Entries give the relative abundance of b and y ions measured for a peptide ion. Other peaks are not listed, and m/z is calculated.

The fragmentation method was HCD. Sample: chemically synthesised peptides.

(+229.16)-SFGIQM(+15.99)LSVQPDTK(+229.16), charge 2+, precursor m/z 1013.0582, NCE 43
317.202	63	b1
376.276	36	y1
464.271	33	b2
477.323	100	y2
521.292	86	b3
592.350	6	y3
634.376	38	b4
689.403	54	y4
762.435	36	b5
817.462	5	y5
909.470	2	b6
916.530	4	y6
1003.562	3	y7
1116.646	2	y8

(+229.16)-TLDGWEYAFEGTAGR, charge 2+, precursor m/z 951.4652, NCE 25
175.119	7	y1
303.178	4	y3
331.218	15	b1
444.302	10	b2
461.247	29	y5
559.329	100	b3
590.289	6	y6
616.350	6	b4
737.358	7	y7
802.430	9	b5
808.395	6	y8
931.472	23	b6
971.458	18	y9
1094.536	11	b7
1100.501	9	y10
1165.573	14	b8
1286.580	6	y11
1343.601	78	y12
1441.684	17	b10
1458.628	10	y13
1571.713	10	y14

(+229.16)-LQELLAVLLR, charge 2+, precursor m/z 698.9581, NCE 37
175.119	93	y1
288.203	13	y2
343.254	60	b1
401.287	13	y3
471.313	33	b2
571.393	13	y5
600.355	53	b3
684.477	20	y6
713.440	47	b4
797.561	40	y7
826.524	40	b5
897.561	100	b6
926.603	33	y8
996.629	80	b7
1054.662	73	y9
1109.713	33	b8
1222.797	20	b9

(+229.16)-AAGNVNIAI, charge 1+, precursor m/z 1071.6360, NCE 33
301.207	20	b1
372.244	20	b2
429.266	13	b3
543.309	63	b4
642.377	45	b5
756.420	100	b6
869.504	54	b7
940.541	31	b8

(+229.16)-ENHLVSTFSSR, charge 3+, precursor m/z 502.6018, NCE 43
175.119	15	y1
262.151	3	y2
305.661	32	b3²⁺
349.183	6	y3
359.213	25	b1
362.203	3	b4²⁺
473.256	100	b2
496.251	8	y4
597.299	7	y5
610.315	47	b3
684.331	29	y6
723.399	2	b4
783.400	21	y7
896.484	4	y8